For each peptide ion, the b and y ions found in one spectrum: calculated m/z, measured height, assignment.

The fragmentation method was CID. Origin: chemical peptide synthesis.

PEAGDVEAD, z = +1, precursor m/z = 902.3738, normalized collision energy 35
298.140	8	b3
355.161	13	b4
470.188	58	b5
569.257	30	b6
605.241	2	y6
676.278	15	y7
698.299	66	b7
769.336	100	b8
805.321	2	y8

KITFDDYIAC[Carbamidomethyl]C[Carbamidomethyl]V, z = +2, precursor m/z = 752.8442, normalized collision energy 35
278.117	29	y2
343.234	3	b3
438.148	32	y3
490.302	4	b4
509.185	39	y4
534.274	2	b9++
605.329	9	b5
614.289	5	b10++
622.269	23	y5
694.305	37	b11++
720.356	12	b6
785.332	8	y6
883.420	20	b7
900.359	5	y7
996.504	100	b8
1015.386	7	y8
1067.541	62	b9
1162.454	5	y9
1227.571	46	b10
1263.502	5	y10

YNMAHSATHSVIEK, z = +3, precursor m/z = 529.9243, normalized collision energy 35
276.155	2	y2
278.114	20	b2
356.703	6	y6++
389.239	2	y3
407.227	2	y7++
409.154	4	b3
442.745	1	y8++
480.191	2	b4
486.261	8	y9++
488.308	3	y4
507.217	7	b9++
550.733	4	b10++
554.791	27	y10++
575.340	12	y5
590.309	40	y11++
600.267	5	b11++
617.250	3	b5
655.830	100	y12++
656.809	14	b12++
704.282	10	b6
712.399	40	y6
721.330	24	b13++
775.319	1	b7
813.446	3	y7
876.367	2	b8
884.484	2	y8
971.516	5	y9

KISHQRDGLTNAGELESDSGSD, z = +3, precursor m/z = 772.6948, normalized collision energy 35
221.077	1	y2
278.098	2	y3
329.218	2	b3
365.130	6	y4
433.236	7	b7++
461.746	2	b8++
466.277	2	b4
480.157	3	y5
518.288	8	b9++
567.189	12	y6
568.812	10	b10++
625.834	8	b11++
661.352	16	b12++
689.863	11	b13++
696.232	9	y7
754.384	60	b14++
809.316	10	y8
810.926	57	b15++
861.874	2	y17++
865.464	2	b7
875.448	100	b16++
918.964	25	b17++
925.904	3	y18++
938.359	2	y9
976.477	86	b18++
994.433	2	y19++
995.380	5	y10
1019.993	55	b19++
1035.569	2	b9
1037.949	5	y20++
1048.504	72	b20++
1066.417	3	y11
1092.020	14	b21++
1094.491	2	y21++
1180.460	2	y12
1281.508	2	y13
1451.613	1	y15

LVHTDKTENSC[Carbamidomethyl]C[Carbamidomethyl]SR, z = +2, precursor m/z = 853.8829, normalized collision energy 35
350.219	7	b3
422.182	2	y3
451.266	6	b4
566.293	18	b5
582.212	4	y4
669.244	6	y5
679.277	4	y11++
694.388	10	b6
747.807	100	y12++
783.287	17	y6
795.436	6	b7
797.341	9	y13++
912.330	16	y7
924.479	10	b8
1013.378	44	y8
1038.521	3	b9
1125.553	7	b10
1141.472	40	y9
1256.499	21	y10
1357.547	27	y11
1445.615	2	b12
1494.606	5	y12
1532.647	2	b13

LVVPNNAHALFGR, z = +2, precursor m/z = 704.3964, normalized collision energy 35
213.160	3	b2
232.140	1	y2
312.228	2	b3
379.209	4	y3
492.293	4	y4
500.260	2	y9++
548.786	100	y10++
563.330	6	y5
598.320	33	y11++
647.854	2	y12++
771.426	4	y7
845.463	2	b8
885.469	3	y8
916.500	2	b9
999.512	2	y9
1029.584	3	b10
1096.565	37	y10
1176.652	2	b11
1195.633	2	y11

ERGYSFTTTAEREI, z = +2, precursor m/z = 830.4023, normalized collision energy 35
286.151	3	b2
417.246	12	y3
506.236	1	b4
546.288	2	y4
593.268	2	b5
617.325	6	y5
687.830	2	y12++
700.334	24	b12++
718.373	7	y6
740.336	3	b6
764.855	50	b13++
765.881	100	y13++
819.421	3	y7
841.384	2	b7
920.468	12	y8
942.432	3	b8
1043.479	3	b9
1067.537	7	y9
1114.516	8	b10
1154.569	9	y10
1243.559	16	b11
1317.632	2	y11
1374.654	20	y12

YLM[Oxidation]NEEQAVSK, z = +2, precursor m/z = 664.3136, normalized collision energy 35
234.145	54	y2
277.155	13	b2
333.213	19	y3
404.250	26	y4
424.190	15	b3
526.240	100	y9++
532.309	23	y5
538.233	7	b4
582.782	25	y10++
790.394	21	y7
796.318	10	b6
904.437	85	y8
924.377	11	b7
995.414	15	b8
1051.472	70	y9
1094.482	53	b9
1164.557	5	y10
1181.514	8	b10

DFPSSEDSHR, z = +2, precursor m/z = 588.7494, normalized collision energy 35
263.103	2	b2
399.210	2	y3
457.702	100	y8++
514.237	2	y4
531.236	23	y9++
643.279	2	y5
730.311	4	y6
817.344	5	y7
914.396	13	y8

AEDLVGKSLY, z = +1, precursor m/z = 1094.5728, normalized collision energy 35
316.114	4	b3
429.198	11	b4
510.292	13	y4
528.266	32	b5
567.314	42	y5
585.288	12	b6
666.382	12	y6
713.383	32	b7
779.466	17	y7
800.415	67	b8
894.493	21	y8
913.499	100	b9

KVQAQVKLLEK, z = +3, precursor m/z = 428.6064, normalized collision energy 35
147.113	28	y1
195.123	3	y3++
228.171	10	b2
251.665	3	y4++
276.155	41	y2
327.700	10	b6++
356.229	17	b3
365.247	21	y6++
389.239	17	y3
391.748	17	b7++
448.290	7	b8++
464.795	10	y8++
502.324	21	y4
504.832	24	b9++
528.824	28	y9++
555.325	100	b5
569.353	34	b10++
578.358	76	y10++
630.419	7	y5
654.393	17	b6
729.487	10	y6
928.583	3	y8

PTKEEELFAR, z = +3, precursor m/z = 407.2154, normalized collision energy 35
175.119	8	y1
197.116	7	y3++
199.108	4	b2
228.626	2	b4++
246.156	25	y2
253.658	7	y4++
293.148	5	b5++
327.203	4	b3
357.669	10	b6++
382.701	5	y6++
393.224	100	y3
414.211	13	b7++
456.245	5	b4
487.745	3	b8++
506.309	37	y4
511.269	16	y8++
523.264	2	b9++
561.793	53	y9++
585.288	4	b5
635.351	8	y5
714.330	8	b6
764.394	2	y6
827.415	3	b7
893.436	6	y7

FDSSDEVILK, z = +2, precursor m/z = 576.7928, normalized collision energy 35
260.197	10	y2
263.103	44	b2
350.135	8	b3
373.281	13	y3
437.167	14	b4
445.745	4	y8++
472.349	7	y4
552.194	5	b5
601.392	11	y5
681.236	2	b6
716.419	23	y6
780.305	4	b7
803.451	21	y7
890.483	100	y8
893.389	6	b8
1005.510	11	y9
1006.473	11	b9

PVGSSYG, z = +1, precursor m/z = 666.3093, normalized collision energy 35
197.128	8	b2
239.103	15	y2
254.150	40	b3
326.135	10	y3
341.182	67	b4
413.167	10	y4
428.214	65	b5
470.188	48	y5
569.257	18	y6
591.277	100	b6